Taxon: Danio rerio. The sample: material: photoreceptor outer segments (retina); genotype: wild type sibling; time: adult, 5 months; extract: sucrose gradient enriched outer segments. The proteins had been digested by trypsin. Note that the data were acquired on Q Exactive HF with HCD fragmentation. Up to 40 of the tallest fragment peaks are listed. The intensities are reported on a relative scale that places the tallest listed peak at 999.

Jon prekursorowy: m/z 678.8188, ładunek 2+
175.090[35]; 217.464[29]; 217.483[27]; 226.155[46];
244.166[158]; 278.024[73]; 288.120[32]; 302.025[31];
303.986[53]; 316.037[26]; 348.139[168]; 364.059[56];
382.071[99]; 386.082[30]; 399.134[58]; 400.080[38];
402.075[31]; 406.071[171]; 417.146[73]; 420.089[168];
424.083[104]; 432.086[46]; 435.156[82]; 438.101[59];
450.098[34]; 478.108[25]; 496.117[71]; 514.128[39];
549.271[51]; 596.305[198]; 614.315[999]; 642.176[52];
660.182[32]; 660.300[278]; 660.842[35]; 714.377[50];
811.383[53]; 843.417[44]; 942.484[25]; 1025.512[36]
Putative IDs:
1. AMETLGIEYSDK - 60%
2. another sequence or form - 40%
Interpreted peaks: 175.090 -> a2 | 811.383 -> y7 | 1025.512 -> y9